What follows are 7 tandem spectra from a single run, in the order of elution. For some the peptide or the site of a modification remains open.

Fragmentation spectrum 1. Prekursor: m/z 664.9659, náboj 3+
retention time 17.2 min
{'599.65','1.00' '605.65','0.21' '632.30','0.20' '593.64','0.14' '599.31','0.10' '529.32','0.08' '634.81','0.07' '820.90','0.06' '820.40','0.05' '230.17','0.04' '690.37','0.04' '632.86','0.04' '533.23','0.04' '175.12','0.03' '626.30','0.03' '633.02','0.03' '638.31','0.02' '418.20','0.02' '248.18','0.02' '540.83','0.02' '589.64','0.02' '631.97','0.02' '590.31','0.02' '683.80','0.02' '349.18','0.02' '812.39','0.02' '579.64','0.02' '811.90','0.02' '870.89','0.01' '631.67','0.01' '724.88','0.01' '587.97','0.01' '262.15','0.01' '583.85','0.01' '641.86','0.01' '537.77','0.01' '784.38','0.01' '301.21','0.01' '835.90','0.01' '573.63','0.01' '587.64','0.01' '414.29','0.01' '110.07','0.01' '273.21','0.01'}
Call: [TMT6plex]-ALDGHK[TMT6plex]S[Phospho]DDS[Phospho]SSR
Certainty: fairly confident, 90%
Close rivals: [TMT6plex]-ALDGHK[TMT6plex]S[Phospho]DDSS[Phospho]SR (doubtful, 5%)
The fragments leave the site open.
PTMs: a TMT 6/10/11-plex tag on the N-terminus, a TMT 6/10/11-plex tag on K6, phosphorylation on S7 and phosphorylation on S10
From protein: Rho GTPase-activating protein 21 isoform X1 (arhgap21b, F1QST2)
Order taken from the database: G4-K6, S7-S10
Fragment matches for the leading candidate:
{'599.65','1.00'(unknown) '605.65','0.21'(unknown) '632.30','0.20'(p-98^3) '593.64','0.14'(unknown) '599.31','0.10'(unknown) '529.32','0.08'(b3) '634.81','0.07'(unknown) '820.90','0.06'(unknown) '820.40','0.05'(unknown) '230.17','0.04'(whole tag) '690.37','0.04'(b9-98^2) '632.86','0.04'(b8-98^2) '533.23','0.04'(y5-98) '175.12','0.03'(y1) '626.30','0.03'(unknown) '633.02','0.03'(unknown) '638.31','0.02'(unknown) '418.20','0.02'(y4-98) '248.18','0.02'(unknown) '540.83','0.02'(b6^2) '589.64','0.02'(unknown) '631.97','0.02'(unknown) '590.31','0.02'(unknown) '683.80','0.02'(y10-98^2) '349.18','0.02'(y3) '812.39','0.02'(unknown) '579.64','0.02'(unknown) '811.90','0.02'(unknown) '870.89','0.01'(unknown) '631.67','0.01'(unknown) '724.88','0.01'(unknown) '587.97','0.01'(unknown) '262.15','0.01'(y2) '583.85','0.01'(unknown) '641.86','0.01'(unknown) '537.77','0.01'(unknown) '784.38','0.01'(unknown) '301.21','0.01'(b1) '835.90','0.01'(unknown) '573.63','0.01'(unknown) '587.64','0.01'(unknown) '414.29','0.01'(b2) '110.07','0.01'(immonium H) '273.21','0.01'(a1)}

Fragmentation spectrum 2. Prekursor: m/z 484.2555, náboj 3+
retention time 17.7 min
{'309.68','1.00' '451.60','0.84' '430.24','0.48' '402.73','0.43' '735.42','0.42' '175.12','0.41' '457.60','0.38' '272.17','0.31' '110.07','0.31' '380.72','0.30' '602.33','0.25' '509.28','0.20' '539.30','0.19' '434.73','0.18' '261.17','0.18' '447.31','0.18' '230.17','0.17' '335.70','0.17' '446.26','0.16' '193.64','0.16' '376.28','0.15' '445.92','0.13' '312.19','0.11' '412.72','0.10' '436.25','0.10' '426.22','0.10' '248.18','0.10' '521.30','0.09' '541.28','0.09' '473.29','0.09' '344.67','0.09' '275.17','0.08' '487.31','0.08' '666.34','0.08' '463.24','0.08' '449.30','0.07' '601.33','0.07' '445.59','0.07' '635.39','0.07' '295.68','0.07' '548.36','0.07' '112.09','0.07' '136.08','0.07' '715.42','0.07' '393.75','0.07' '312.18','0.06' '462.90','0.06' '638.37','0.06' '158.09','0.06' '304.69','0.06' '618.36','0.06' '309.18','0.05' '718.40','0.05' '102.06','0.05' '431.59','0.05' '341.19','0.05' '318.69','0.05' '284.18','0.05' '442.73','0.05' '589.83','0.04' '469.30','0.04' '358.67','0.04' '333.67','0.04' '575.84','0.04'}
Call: [TMT6plex]-RYS[Phospho]PVLNHR
Certainty: confident, 99%
PTMs: a TMT 6/10/11-plex tag on the N-terminus and phosphorylation on S3
From protein: Uncharacterized protein (LOC100330243, A0AC58IFG1)
Order taken from the database: none
Fragment matches:
{'309.68','1.00'(b3-98^2) '451.60','0.84'(p-98^3) '430.24','0.48'(unknown) '402.73','0.43'(y7-98^2) '735.42','0.42'(y6) '175.12','0.41'(y1) '457.60','0.38'(unknown) '272.17','0.31'(unknown) '110.07','0.31'(immonium H) '380.72','0.30'(unknown) '602.33','0.25'(unknown) '509.28','0.20'(unknown) '539.30','0.19'(y4) '434.73','0.18'(unknown) '261.17','0.18'(unknown) '447.31','0.18'(unknown) '230.17','0.17'(whole tag) '335.70','0.17'(unknown) '446.26','0.16'(unknown) '193.64','0.16'(b1^2) '376.28','0.15'(unknown) '445.92','0.13'(unknown) '312.19','0.11'(unknown) '412.72','0.10'(unknown) '436.25','0.10'(unknown) '426.22','0.10'(y3) '248.18','0.10'(unknown) '521.30','0.09'(b7-98^2) '541.28','0.09'(unknown) '473.29','0.09'(unknown) '344.67','0.09'(unknown) '275.17','0.08'(b2^2) '487.31','0.08'(unknown) '666.34','0.08'(unknown) '463.24','0.08'(unknown) '449.30','0.07'(unknown) '601.33','0.07'(unknown) '445.59','0.07'(unknown) '635.39','0.07'(unknown) '295.68','0.07'(unknown) '548.36','0.07'(unknown) '112.09','0.07'(immonium R-17) '136.08','0.07'(immonium Y) '715.42','0.07'(unknown) '393.75','0.07'(unknown) '312.18','0.06'(y2) '462.90','0.06'(unknown) '638.37','0.06'(y5) '158.09','0.06'(y1-17) '304.69','0.06'(unknown) '618.36','0.06'(b3-98) '309.18','0.05'(unknown) '718.40','0.05'(y6-17) '102.06','0.05'(unknown) '431.59','0.05'(unknown) '341.19','0.05'(unknown) '318.69','0.05'(unknown) '284.18','0.05'(unknown) '442.73','0.05'(unknown) '589.83','0.04'(b8-98^2) '469.30','0.04'(unknown) '358.67','0.04'(b3^2) '333.67','0.04'(unknown) '575.84','0.04'(unknown)}

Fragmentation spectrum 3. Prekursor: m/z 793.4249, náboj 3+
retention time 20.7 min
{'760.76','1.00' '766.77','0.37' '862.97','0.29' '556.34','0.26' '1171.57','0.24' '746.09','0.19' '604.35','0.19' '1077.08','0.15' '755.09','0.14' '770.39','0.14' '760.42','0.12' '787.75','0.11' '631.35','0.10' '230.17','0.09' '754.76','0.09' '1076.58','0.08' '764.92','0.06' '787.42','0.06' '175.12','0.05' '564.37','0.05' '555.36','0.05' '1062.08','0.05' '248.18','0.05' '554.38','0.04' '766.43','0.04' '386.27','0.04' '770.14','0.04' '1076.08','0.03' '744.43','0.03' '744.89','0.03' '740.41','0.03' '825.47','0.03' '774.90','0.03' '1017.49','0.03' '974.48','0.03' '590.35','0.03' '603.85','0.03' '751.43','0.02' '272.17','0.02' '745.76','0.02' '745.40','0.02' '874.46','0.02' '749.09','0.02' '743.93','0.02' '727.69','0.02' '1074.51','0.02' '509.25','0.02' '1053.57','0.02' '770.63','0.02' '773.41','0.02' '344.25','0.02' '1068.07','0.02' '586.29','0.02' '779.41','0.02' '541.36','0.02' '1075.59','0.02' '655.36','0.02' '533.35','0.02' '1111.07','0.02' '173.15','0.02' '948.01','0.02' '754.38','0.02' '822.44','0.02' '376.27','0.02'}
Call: [TMT6plex]-RTS[Phospho]PVK[TMT6plex]PGPSSDNAALSR
Certainty: fairly confident, 85%
PTMs: a TMT 6/10/11-plex tag on the N-terminus, phosphorylation on S3 and a TMT 6/10/11-plex tag on K6
From protein: ATR-interacting protein isoform X1 (atrip, A0AB32TCL1)
Order taken from the database: T2-S3, P4-V5, P9-D12, N13-S17
Fragment matches:
{'760.76','1.00'(p-98^3) '766.77','0.37'(unknown) '862.97','0.29'(y15^2) '556.34','0.26'(b3-98) '1171.57','0.24'(y12) '746.09','0.19'(unknown) '604.35','0.19'(b6^2) '1077.08','0.15'(unknown) '755.09','0.14'(unknown) '770.39','0.14'(unknown) '760.42','0.12'(unknown) '787.75','0.11'(p-17^3) '631.35','0.10'(y6) '230.17','0.09'(whole tag) '754.76','0.09'(unknown) '1076.58','0.08'(unknown) '764.92','0.06'(y13^2) '787.42','0.06'(p-18^3) '175.12','0.05'(y1) '564.37','0.05'(unknown) '555.36','0.05'(b6-98^2) '1062.08','0.05'(unknown) '248.18','0.05'(unknown) '554.38','0.04'(int(PVK[TMT6plex])) '766.43','0.04'(unknown) '386.27','0.04'(b1) '770.14','0.04'(unknown) '1076.08','0.03'(unknown) '744.43','0.03'(unknown) '744.89','0.03'(unknown) '740.41','0.03'(unknown) '825.47','0.03'(b12-98^2) '774.90','0.03'(unknown) '1017.49','0.03'(y10) '974.48','0.03'(unknown) '590.35','0.03'(unknown) '603.85','0.03'(unknown) '751.43','0.02'(unknown) '272.17','0.02'(unknown) '745.76','0.02'(unknown) '745.40','0.02'(unknown) '874.46','0.02'(b12^2) '749.09','0.02'(unknown) '743.93','0.02'(unknown) '727.69','0.02'(unknown) '1074.51','0.02'(y11) '509.25','0.02'(y10^2) '1053.57','0.02'(unknown) '770.63','0.02'(unknown) '773.41','0.02'(unknown) '344.25','0.02'(unknown) '1068.07','0.02'(unknown) '586.29','0.02'(y12^2) '779.41','0.02'(unknown) '541.36','0.02'(unknown) '1075.59','0.02'(unknown) '655.36','0.02'(unknown) '533.35','0.02'(unknown) '1111.07','0.02'(unknown) '173.15','0.02'(unknown) '948.01','0.02'(y17-98^2) '754.38','0.02'(unknown) '822.44','0.02'(unknown) '376.27','0.02'(unknown)}

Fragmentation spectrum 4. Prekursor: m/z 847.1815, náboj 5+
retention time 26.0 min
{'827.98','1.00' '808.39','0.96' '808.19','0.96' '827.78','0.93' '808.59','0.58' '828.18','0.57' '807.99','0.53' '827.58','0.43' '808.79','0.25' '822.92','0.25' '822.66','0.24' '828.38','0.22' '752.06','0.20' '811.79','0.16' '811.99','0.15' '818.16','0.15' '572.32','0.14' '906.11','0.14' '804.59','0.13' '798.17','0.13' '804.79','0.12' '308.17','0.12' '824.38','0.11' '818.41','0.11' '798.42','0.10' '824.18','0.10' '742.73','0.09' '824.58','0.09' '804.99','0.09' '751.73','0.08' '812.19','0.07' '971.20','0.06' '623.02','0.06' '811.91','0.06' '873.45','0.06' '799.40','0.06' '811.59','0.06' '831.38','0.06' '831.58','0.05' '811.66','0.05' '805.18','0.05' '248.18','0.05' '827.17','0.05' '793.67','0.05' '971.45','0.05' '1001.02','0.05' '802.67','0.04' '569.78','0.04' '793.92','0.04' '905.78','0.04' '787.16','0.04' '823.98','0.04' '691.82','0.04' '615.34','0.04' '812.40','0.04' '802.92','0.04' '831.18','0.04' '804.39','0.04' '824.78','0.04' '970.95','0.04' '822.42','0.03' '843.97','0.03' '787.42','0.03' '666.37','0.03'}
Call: [TMT6plex]-GGRDPGHYS[Phospho]EDEDSDTEEYREAK[TMT6plex]PHINPVT[Phospho]GR
Certainty: tentative, 40%
Close rivals: [TMT6plex]-GGRDPGHYS[Phospho]EDEDS[Phospho]DTEEYREAK[TMT6plex]PHINPVTGR (doubtful, 5%)
The fragments leave the site open.
Fragment matches for the leading candidate:
{'827.98','1.00'(p-98^5 13C2) '808.39','0.96'(unknown) '808.19','0.96'(unknown) '827.78','0.93'(p-98^5 13C) '808.59','0.58'(unknown) '828.18','0.57'(p-98^5 13C3) '807.99','0.53'(unknown) '827.58','0.43'(p-98^5) '808.79','0.25'(unknown) '822.92','0.25'(unknown) '822.66','0.24'(unknown) '828.38','0.22'(unknown) '752.06','0.20'(unknown) '811.79','0.16'(unknown) '811.99','0.15'(unknown) '818.16','0.15'(unknown) '572.32','0.14'(unknown) '906.11','0.14'(unknown) '804.59','0.13'(unknown) '798.17','0.13'(unknown) '804.79','0.12'(unknown) '308.17','0.12'(b4^2) '824.38','0.11'(unknown) '818.41','0.11'(unknown) '798.42','0.10'(unknown) '824.18','0.10'(unknown) '742.73','0.09'(unknown) '824.58','0.09'(unknown) '804.99','0.09'(unknown) '751.73','0.08'(unknown) '812.19','0.07'(unknown) '971.20','0.06'(unknown) '623.02','0.06'(unknown) '811.91','0.06'(unknown) '873.45','0.06'(unknown) '799.40','0.06'(unknown) '811.59','0.06'(unknown) '831.38','0.06'(unknown) '831.58','0.05'(unknown) '811.66','0.05'(unknown) '805.18','0.05'(unknown) '248.18','0.05'(unknown) '827.17','0.05'(unknown) '793.67','0.05'(unknown) '971.45','0.05'(unknown) '1001.02','0.05'(unknown) '802.67','0.04'(unknown) '569.78','0.04'(b9-98^2) '793.92','0.04'(unknown) '905.78','0.04'(unknown) '787.16','0.04'(unknown) '823.98','0.04'(unknown) '691.82','0.04'(b11-98^2) '615.34','0.04'(b4) '812.40','0.04'(unknown) '802.92','0.04'(unknown) '831.18','0.04'(unknown) '804.39','0.04'(unknown) '824.78','0.04'(unknown) '970.95','0.04'(unknown) '822.42','0.03'(unknown) '843.97','0.03'(unknown) '787.42','0.03'(unknown) '666.37','0.03'(unknown)}

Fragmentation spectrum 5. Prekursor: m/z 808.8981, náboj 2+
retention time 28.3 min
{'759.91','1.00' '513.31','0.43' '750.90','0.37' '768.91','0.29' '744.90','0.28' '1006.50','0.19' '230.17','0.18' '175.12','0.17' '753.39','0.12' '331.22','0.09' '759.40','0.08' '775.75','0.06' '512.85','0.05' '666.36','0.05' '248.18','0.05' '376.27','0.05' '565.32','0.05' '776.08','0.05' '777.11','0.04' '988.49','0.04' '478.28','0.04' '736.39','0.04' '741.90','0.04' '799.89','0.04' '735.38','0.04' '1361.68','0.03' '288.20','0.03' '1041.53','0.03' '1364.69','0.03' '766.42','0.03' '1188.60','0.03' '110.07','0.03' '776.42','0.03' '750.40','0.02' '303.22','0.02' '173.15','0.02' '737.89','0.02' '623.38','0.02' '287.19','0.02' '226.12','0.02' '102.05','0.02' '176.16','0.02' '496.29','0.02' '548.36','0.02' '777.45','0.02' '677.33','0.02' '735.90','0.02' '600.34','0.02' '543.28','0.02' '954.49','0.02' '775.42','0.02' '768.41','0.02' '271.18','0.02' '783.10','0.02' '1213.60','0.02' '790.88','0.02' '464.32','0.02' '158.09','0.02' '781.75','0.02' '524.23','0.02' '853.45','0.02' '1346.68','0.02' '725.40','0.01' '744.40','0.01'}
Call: [TMT6plex]-TFSTSPS[Phospho]SPQIR
Certainty: tentative, 55%
Close rivals: [TMT6plex]-TFSTSPSS[Phospho]PQIR (tentative, 40%)
The fragments leave the site open.
From protein: Protein Jade-1 (jade1, Q803A0)
Fragment matches for the leading candidate:
{'759.91','1.00'(p-98^2) '513.31','0.43'(y4) '750.90','0.37'(unknown) '768.91','0.29'(unknown) '744.90','0.28'(unknown) '1006.50','0.19'(b8-98) '230.17','0.18'(whole tag) '175.12','0.17'(y1) '753.39','0.12'(b5) '331.22','0.09'(b1) '759.40','0.08'(unknown) '775.75','0.06'(unknown) '512.85','0.05'(unknown) '666.36','0.05'(b4) '248.18','0.05'(unknown) '376.27','0.05'(unknown) '565.32','0.05'(b3) '776.08','0.05'(unknown) '777.11','0.04'(unknown) '988.49','0.04'(unknown) '478.28','0.04'(b2) '736.39','0.04'(unknown) '741.90','0.04'(unknown) '799.89','0.04'(p-18^2) '735.38','0.04'(b5-18) '1361.68','0.03'(unknown) '288.20','0.03'(y2) '1041.53','0.03'(y10-98) '1364.69','0.03'(unknown) '766.42','0.03'(y7-98) '1188.60','0.03'(y11-98) '110.07','0.03'(unknown) '776.42','0.03'(unknown) '750.40','0.02'(unknown) '303.22','0.02'(a1) '173.15','0.02'(unknown) '737.89','0.02'(unknown) '623.38','0.02'(unknown) '287.19','0.02'(unknown) '226.12','0.02'(int(PQ)) '102.05','0.02'(unknown) '176.16','0.02'(unknown) '496.29','0.02'(y4-17) '548.36','0.02'(unknown) '777.45','0.02'(unknown) '677.33','0.02'(unknown) '735.90','0.02'(unknown) '600.34','0.02'(y5) '543.28','0.02'(unknown) '954.49','0.02'(y9-98) '775.42','0.02'(unknown) '768.41','0.02'(unknown) '271.18','0.02'(y2-17) '783.10','0.02'(unknown) '1213.60','0.02'(unknown) '790.88','0.02'(unknown) '464.32','0.02'(unknown) '158.09','0.02'(y1-17) '781.75','0.02'(unknown) '524.23','0.02'(unknown) '853.45','0.02'(y8-98) '1346.68','0.02'(unknown) '725.40','0.01'(a5) '744.40','0.01'(unknown)}

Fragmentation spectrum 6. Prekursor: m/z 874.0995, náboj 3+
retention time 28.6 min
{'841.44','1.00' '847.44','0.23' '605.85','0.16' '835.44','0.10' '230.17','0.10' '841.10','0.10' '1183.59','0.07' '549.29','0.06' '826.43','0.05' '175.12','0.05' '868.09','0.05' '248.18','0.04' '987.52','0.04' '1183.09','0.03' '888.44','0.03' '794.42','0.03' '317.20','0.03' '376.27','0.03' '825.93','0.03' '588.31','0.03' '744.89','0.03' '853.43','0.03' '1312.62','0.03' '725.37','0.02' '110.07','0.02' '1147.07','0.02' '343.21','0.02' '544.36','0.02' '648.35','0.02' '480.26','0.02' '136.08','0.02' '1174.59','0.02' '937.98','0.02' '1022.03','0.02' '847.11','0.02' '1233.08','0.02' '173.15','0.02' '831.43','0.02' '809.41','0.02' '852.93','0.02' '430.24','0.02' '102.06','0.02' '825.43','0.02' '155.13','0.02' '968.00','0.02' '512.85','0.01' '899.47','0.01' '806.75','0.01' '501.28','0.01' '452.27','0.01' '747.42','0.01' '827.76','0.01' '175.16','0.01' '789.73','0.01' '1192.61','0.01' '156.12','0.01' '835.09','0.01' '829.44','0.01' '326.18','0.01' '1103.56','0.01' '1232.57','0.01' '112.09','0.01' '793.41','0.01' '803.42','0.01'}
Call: [TMT6plex]-SYS[Phospho]VVASEYDK[TMT6plex]QHSASPAR
Certainty: confident, 99%
PTMs: a TMT 6/10/11-plex tag on the N-terminus, phosphorylation on S3 and a TMT 6/10/11-plex tag on K11
From protein: E3 ubiquitin-protein ligase MYCBP2 (mycbp2, F1RD40)
Order taken from the database: Y9-D10, P17-A18
Fragment matches:
{'841.44','1.00'(p-98^3) '847.44','0.23'(unknown) '605.85','0.16'(y9^2) '835.44','0.10'(unknown) '230.17','0.10'(whole tag) '841.10','0.10'(unknown) '1183.59','0.07'(unknown) '549.29','0.06'(b3-98) '826.43','0.05'(unknown) '175.12','0.05'(y1) '868.09','0.05'(p-18^3) '248.18','0.04'(unknown) '987.52','0.04'(y16^2) '1183.09','0.03'(unknown) '888.44','0.03'(y14^2) '794.42','0.03'(unknown) '317.20','0.03'(b1) '376.27','0.03'(unknown) '825.93','0.03'(unknown) '588.31','0.03'(y6) '744.89','0.03'(y11^2) '853.43','0.03'(y8) '1312.62','0.03'(b10-98) '725.37','0.02'(y7) '110.07','0.02'(immonium H) '1147.07','0.02'(unknown) '343.21','0.02'(y3) '544.36','0.02'(unknown) '648.35','0.02'(b4-98) '480.26','0.02'(b2) '136.08','0.02'(immonium Y) '1174.59','0.02'(b18-98^2) '937.98','0.02'(y15^2) '1022.03','0.02'(y17-98^2) '847.11','0.02'(unknown) '1233.08','0.02'(unknown) '173.15','0.02'(unknown) '831.43','0.02'(unknown) '809.41','0.02'(y12^2) '852.93','0.02'(y13^2) '430.24','0.02'(y4) '102.06','0.02'(immonium E) '825.43','0.02'(unknown) '155.13','0.02'(unknown) '968.00','0.02'(b13-98^2) '512.85','0.01'(unknown) '899.47','0.01'(b12-98^2) '806.75','0.01'(unknown) '501.28','0.01'(y5) '452.27','0.01'(a2) '747.42','0.01'(b5-98) '827.76','0.01'(unknown) '175.16','0.01'(unknown) '789.73','0.01'(unknown) '1192.61','0.01'(unknown) '156.12','0.01'(unknown) '835.09','0.01'(unknown) '829.44','0.01'(unknown) '326.18','0.01'(y3-17) '1103.56','0.01'(y18-98^2) '1232.57','0.01'(unknown) '112.09','0.01'(immonium R-17) '793.41','0.01'(unknown) '803.42','0.01'(unknown)}

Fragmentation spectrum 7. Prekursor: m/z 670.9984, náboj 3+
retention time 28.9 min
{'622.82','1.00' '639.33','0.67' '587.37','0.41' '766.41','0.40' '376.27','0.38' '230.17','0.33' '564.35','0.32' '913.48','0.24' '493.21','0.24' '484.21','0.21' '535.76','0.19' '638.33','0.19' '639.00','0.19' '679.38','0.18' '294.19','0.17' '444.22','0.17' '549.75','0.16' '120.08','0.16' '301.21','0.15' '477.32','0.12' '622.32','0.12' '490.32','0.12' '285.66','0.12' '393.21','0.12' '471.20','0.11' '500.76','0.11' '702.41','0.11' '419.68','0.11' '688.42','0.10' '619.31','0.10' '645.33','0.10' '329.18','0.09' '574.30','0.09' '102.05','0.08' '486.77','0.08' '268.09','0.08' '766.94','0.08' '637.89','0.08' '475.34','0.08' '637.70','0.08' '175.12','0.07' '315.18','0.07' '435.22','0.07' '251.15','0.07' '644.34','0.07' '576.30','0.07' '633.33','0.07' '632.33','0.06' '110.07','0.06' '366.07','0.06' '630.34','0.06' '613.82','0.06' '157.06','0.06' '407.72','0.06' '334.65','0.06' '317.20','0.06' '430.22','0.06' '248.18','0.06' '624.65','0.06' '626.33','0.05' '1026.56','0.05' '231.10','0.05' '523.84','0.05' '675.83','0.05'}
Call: [TMT6plex]-RDS[Phospho]STEIFSDSTK[TMT6plex]
Certainty: fairly confident, 95%
PTMs: a TMT 6/10/11-plex tag on the N-terminus, phosphorylation on S3 and a TMT 6/10/11-plex tag on K13
From protein: Rho GTPase-activating protein 21 isoform X1 (arhgap21b, F1QST2)
Order taken from the database: R1-D2, S4-E6
Fragment matches:
{'622.82','1.00'(unknown) '639.33','0.67'(unknown) '587.37','0.41'(unknown) '766.41','0.40'(y5) '376.27','0.38'(y1) '230.17','0.33'(whole tag) '564.35','0.32'(y3) '913.48','0.24'(y6) '493.21','0.24'(b6^2) '484.21','0.21'(b6-18^2) '535.76','0.19'(unknown) '638.33','0.19'(p-98^3) '639.00','0.19'(unknown) '679.38','0.18'(y4) '294.19','0.17'(unknown) '444.22','0.17'(b6-98^2) '549.75','0.16'(b7^2) '120.08','0.16'(immonium F) '301.21','0.15'(unknown) '477.32','0.12'(y2) '622.32','0.12'(unknown) '490.32','0.12'(unknown) '285.66','0.12'(b3-98^2) '393.21','0.12'(unknown) '471.20','0.11'(unknown) '500.76','0.11'(b7-98^2) '702.41','0.11'(unknown) '419.68','0.11'(b5-18^2) '688.42','0.10'(unknown) '619.31','0.10'(unknown) '645.33','0.10'(unknown) '329.18','0.09'(b4-98^2) '574.30','0.09'(b8-98^2) '102.05','0.08'(immonium E) '486.77','0.08'(unknown) '268.09','0.08'(unknown) '766.94','0.08'(unknown) '637.89','0.08'(unknown) '475.34','0.08'(unknown) '637.70','0.08'(unknown) '175.12','0.07'(unknown) '315.18','0.07'(unknown) '435.22','0.07'(unknown) '251.15','0.07'(b2^2) '644.34','0.07'(unknown) '576.30','0.07'(unknown) '633.33','0.07'(unknown) '632.33','0.06'(unknown) '110.07','0.06'(unknown) '366.07','0.06'(unknown) '630.34','0.06'(unknown) '613.82','0.06'(unknown) '157.06','0.06'(unknown) '407.72','0.06'(unknown) '334.65','0.06'(b3^2) '317.20','0.06'(unknown) '430.22','0.06'(unknown) '248.18','0.06'(unknown) '624.65','0.06'(unknown) '626.33','0.05'(unknown) '1026.56','0.05'(y7) '231.10','0.05'(unknown) '523.84','0.05'(unknown) '675.83','0.05'(unknown)}

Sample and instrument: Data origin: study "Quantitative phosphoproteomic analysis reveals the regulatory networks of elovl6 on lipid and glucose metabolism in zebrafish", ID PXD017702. Sample organism: Danio rerio. Proteins were subjected to digestion with trypsin. The instrument was Q Exactive Plus, and the fragmentation method was HCD.